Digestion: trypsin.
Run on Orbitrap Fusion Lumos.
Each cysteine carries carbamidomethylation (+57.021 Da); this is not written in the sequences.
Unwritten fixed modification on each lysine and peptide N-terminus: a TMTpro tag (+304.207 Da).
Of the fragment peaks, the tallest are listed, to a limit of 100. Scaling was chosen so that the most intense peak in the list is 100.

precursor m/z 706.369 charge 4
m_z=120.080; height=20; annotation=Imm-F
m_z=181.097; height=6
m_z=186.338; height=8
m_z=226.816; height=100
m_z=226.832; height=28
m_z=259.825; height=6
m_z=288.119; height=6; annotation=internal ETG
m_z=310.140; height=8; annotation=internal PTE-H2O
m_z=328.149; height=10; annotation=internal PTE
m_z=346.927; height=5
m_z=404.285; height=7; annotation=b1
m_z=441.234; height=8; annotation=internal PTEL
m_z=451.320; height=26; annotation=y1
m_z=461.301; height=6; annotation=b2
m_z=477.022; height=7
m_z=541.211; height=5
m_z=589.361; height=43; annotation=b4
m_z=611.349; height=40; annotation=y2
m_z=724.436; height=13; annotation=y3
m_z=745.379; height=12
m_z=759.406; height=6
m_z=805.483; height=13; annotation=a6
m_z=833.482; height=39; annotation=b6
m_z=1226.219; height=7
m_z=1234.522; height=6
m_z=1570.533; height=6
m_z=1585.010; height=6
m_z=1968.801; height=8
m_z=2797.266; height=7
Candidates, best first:
* VGAGPFPTELFDETGEFLCK (prob. 90%)
PTMs: only the fixed ones; Theoretical neutral mass: 2821.4494 Da; Intensity explained: 52%; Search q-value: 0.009; Observed mass: 2821.447 Da; Order not fixed by the main ion series: A3-G4, P5-F6, P7-F17